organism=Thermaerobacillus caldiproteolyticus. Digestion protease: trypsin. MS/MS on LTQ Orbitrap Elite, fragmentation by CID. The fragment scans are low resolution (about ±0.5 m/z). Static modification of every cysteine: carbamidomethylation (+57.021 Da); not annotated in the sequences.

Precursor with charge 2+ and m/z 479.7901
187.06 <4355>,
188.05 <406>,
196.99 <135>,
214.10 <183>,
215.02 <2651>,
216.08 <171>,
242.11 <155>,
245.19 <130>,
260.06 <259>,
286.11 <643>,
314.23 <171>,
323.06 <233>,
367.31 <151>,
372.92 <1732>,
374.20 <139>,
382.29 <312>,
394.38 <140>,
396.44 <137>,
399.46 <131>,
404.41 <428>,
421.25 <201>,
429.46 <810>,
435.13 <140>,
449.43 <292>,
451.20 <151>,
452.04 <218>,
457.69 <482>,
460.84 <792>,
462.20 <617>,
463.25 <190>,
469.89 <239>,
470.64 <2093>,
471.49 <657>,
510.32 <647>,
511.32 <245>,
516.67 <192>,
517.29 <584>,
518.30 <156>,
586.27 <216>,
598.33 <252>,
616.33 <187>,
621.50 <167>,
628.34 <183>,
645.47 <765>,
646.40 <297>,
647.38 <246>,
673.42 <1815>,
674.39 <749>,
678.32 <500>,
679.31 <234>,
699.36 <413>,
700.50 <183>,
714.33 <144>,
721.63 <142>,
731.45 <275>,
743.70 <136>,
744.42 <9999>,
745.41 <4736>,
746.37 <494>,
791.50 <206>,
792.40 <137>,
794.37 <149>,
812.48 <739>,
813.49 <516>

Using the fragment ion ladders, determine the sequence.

In neutral form, the 2+ precursor at m/z 479.7901 has a mass of 957.566 Da.

y series (read from the C-terminus; start 19.018, water plus a proton):
y2 260.06: +241.04 = possibly K/Q + L/I
y4 510.32: +250.26 = possibly H + L/I, or S + Y
y5 673.42: +163.10 = Y
y6 744.42: +71.00 = A
The whole peptide (MH+) lies 214.15 above the last y ion, matching possibly D + V, or L/I + T

Reading the b ions from the N-terminus, with a proton (1.007) as the start:
b2 215.02: +214.01 = possibly D + V, or L/I + T
b3 286.11: +71.09 = A
b5 586.27: +300.16 = possibly H + Y, or N + W
b6 699.36: +113.09 = L/I
b7 812.48: +113.12 = L/I
The gap from the last b ion to the whole peptide (MH+, less water) is 128.08, which corresponds to K/Q

Joining the ladders at b 586.27 and y 510.32: 137.01 = H

So far the sequence reads [214.01]AYHLL(K/Q), with masses in place of the unread parts. I and L are not distinguished.

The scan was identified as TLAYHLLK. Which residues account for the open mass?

TL weighs 214.132, for the gap of 214.01.
Peptide mass: 957.565 Da (calculated).

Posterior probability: 99%
Peak assignments:
260.06 → y2
510.32 → y4
673.42 → y5
744.42 → y6
372.92 → y6²⁺
429.46 → y7²⁺
215.02 → b2
286.11 → b3
586.27 → b5
699.36 → b6
812.48 → b7
187.06 → a2
421.25 → a4
470.64 → prec-H2O²⁺
511.32 → y4+i
674.39 → y5+i
700.50 → b6+i
745.41 → y6+i